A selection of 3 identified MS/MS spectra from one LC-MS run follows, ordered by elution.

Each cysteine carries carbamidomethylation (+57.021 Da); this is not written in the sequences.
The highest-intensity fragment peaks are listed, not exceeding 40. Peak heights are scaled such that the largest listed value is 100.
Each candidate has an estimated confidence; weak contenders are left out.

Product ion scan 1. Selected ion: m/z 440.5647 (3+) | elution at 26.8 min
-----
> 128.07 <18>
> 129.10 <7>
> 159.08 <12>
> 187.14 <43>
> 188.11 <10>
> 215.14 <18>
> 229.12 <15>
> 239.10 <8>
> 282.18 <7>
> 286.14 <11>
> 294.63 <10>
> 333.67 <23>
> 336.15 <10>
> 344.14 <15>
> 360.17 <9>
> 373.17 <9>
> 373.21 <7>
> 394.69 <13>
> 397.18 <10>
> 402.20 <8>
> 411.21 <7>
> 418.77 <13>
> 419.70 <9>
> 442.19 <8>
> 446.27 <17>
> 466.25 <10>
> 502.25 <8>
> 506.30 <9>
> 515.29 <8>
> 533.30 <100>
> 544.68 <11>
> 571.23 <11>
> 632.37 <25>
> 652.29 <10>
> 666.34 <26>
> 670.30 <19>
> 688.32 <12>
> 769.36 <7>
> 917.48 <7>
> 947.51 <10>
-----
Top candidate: SADVESVVSGTLR
Estimated confidence: 90%
Other candidates: none
Chemical formula: C54H94N16O22
Matched intensity: 45%
Precursor neutral mass: 1318.672 Da
Ion assignments: 446.27 (y4) | 533.30 (y5) | 632.37 (y6) | 947.51 (y9) | 159.08 (b2) | 373.17 (b4) | 688.32 (b7) | 515.29 (y5-H2O) | 571.23 (b6-H2O) | 670.30 (b7-H2O) | 769.36 (b8-H2O) | 286.14 (int(ADV)) | 344.14 (int(DVE)) | 373.21 (int(SVVS))

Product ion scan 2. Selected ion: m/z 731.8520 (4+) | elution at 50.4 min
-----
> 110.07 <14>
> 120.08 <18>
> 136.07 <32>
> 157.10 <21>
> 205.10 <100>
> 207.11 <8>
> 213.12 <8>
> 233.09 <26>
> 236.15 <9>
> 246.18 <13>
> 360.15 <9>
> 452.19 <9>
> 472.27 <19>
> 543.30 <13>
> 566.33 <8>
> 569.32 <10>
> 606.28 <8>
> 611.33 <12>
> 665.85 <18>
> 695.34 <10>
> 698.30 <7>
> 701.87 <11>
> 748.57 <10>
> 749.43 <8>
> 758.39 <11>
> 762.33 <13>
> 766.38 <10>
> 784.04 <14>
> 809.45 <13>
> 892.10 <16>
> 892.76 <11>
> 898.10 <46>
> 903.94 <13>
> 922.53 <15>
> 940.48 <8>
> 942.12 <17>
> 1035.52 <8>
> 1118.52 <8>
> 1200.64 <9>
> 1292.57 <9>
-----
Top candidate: TMETLHLEYFEEAMNYLLSHPEVK
Estimated confidence: 90%
Other candidates: none
Chemical formula: C132H198N30O41S2
Matched intensity: 58%
Precursor neutral mass: 2923.379 Da
Ion assignments: 246.18 (y2) | 472.27 (y4) | 809.45 (y7) | 922.53 (y8) | 543.30 (y9++) | 665.85 (y11++) | 903.94 (y15++) | 898.10 (y22+++) | 233.09 (b2) | 1118.52 (b9) | 762.33 (b12++) | 205.10 (a2) | 110.07 (imm. H) | 120.08 (imm. F) | 136.07 (imm. Y)

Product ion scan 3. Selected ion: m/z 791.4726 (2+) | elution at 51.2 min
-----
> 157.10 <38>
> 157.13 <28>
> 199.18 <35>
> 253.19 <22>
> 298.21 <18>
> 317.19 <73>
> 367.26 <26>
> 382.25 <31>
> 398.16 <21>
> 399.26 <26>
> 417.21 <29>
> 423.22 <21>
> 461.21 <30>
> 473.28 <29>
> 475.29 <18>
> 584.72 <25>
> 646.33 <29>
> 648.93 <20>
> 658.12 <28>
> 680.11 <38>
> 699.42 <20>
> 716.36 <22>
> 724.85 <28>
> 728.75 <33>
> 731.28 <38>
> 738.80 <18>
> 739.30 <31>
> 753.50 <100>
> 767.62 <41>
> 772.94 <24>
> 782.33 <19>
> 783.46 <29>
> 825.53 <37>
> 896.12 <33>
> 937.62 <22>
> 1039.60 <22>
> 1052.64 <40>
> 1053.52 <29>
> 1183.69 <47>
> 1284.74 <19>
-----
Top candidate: LALTMDLAPLLLAAR
Estimated confidence: 99%
Other candidates: none
Chemical formula: C72H128N18O19S
Matched intensity: 36%
Precursor neutral mass: 1580.931 Da
Ion assignments: 317.19 (y3) | 753.50 (y7) | 937.62 (y9) | 1052.64 (y10) | 1183.69 (y11) | 1284.74 (y12) | 699.42 (y13++) | 298.21 (b3) | 399.26 (b4) | 1039.60 (b10) | 157.13 (a2) | 461.21 (int(LTMD))

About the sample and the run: The material is from Homo sapiens. Experimental condition: strain: HepaRG; material: differentiated HepaRG cells. Proteolytic enzyme: trypsin. The measurements were made on 6550 iFunnel Q-TOF LC/MS.